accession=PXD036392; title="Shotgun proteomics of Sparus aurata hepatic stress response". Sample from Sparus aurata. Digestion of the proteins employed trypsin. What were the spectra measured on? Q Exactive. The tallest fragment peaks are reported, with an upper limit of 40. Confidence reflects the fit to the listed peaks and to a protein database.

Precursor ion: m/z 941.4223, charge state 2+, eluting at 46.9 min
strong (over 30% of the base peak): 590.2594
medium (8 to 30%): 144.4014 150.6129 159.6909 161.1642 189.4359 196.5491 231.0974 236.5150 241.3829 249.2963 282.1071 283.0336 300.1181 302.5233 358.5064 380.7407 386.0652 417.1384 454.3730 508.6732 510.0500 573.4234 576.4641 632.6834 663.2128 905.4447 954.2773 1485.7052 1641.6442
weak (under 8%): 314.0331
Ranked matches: {"ETSISGEGSETTIPC(+57.02)ADK": "60%"}
Ion assignments:
590.2594: y5
905.4447: y8
231.0974: b2
300.1181: b3-H2O